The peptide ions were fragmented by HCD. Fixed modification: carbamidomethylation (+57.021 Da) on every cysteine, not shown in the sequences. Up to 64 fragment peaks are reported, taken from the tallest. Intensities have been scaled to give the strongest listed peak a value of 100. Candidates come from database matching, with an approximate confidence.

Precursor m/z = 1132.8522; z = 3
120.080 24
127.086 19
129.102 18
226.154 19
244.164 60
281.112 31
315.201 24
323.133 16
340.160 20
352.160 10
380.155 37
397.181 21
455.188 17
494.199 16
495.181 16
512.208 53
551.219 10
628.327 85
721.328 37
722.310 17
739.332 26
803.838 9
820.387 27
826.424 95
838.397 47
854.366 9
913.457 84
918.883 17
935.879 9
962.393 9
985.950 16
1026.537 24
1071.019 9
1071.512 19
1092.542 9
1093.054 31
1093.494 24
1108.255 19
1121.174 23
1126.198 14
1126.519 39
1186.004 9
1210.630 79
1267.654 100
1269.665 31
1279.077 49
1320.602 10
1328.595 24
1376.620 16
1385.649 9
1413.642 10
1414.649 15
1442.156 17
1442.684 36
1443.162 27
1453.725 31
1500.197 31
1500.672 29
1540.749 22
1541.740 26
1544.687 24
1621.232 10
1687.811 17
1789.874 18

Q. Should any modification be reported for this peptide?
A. No.

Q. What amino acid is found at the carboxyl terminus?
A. Lysine, K.

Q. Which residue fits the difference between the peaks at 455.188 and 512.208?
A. That is a gap of 57.020, so it matches glycine (G) (residue mass 57.021).

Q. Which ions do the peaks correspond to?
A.
120.080  imm. F
127.086  a2
129.102  y1-H2O
226.154  y2-H2O
244.164  y2
315.201  y3
323.133  b4-NH3
340.160  b4
455.188  b5
494.199  b6-H2O
495.181  b6-NH3
512.208  b6
551.219  b7-H2O
628.327  y6
826.424  y8
913.457  y9
1026.537  y10
1071.019  y21++
1071.512  y21++ iso1
1186.004  b23++
1210.630  y12
1267.654  y13
1376.620  b27-NH3++
1414.649  y26++
1443.162  y27++
1453.725  y14
1540.749  y15
1541.740  y15 iso1
1687.811  y16

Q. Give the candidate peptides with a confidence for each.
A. PGGQDGGLVWECSAGHTFSWGPSLSPTPSEAPK
Assignment confidence: 0.98

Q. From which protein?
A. Zinc finger protein 692 (ZNF692, Q9BU19), residues 103 to 135.

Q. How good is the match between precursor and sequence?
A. The calculated m/z equals 1132.8578; accordingly, the error equals -5.0 ppm.

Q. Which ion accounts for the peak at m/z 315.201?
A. At m/z 315.201: y3, corresponding to the last 3 residues (APK), charge 1+.

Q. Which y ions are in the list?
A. y2, y3, y6, y8, y9, y10, y12, y13, y14, y15, y16, y21, y26 and y27.